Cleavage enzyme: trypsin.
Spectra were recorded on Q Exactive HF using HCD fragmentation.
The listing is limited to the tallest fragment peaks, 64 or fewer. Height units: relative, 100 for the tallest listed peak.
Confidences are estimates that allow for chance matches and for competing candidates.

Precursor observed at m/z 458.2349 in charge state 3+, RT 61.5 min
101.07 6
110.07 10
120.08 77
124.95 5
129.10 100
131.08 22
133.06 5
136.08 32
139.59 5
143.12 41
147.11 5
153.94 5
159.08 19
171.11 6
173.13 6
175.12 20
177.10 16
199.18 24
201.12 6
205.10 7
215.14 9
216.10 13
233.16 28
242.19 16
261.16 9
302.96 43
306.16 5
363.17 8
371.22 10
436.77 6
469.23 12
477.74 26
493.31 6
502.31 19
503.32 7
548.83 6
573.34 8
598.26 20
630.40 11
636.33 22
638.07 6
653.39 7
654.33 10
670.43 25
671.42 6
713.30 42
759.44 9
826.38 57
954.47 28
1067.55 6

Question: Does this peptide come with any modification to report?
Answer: None to report.

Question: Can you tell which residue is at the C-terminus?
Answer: It is arginine (R).

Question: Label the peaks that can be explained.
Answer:
- Imm-F, 120.08
- a2, 131.08
- Imm-Y, 136.08
- b2, 159.08
- y1, 175.12
- internal-GF-CO, 177.10
- internal-GF, 205.10
- internal-FL-CO, 233.16
- internal-LK, 242.19
- internal-FL, 261.16
- y2, 306.16
- y3, 469.23
- y7²⁺, 477.74
- y4, 598.26
- y10²⁺, 636.33
- y5, 713.30
- y6, 826.38
- y7, 954.47
- b9, 1067.55

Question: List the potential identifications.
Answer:
1. TGFLKIDEYMR [0.99]

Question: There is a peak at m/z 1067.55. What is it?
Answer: m/z 1067.55 corresponds to b9, i.e. the first 9 residues (TGFLKIDEY), charge 1+.

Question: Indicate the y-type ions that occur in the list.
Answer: y1, y2, y3, y4, y5, y6, y7 and y10.

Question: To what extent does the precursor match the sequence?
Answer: The error is -2.0 ppm, given a calculated m/z of 458.2358.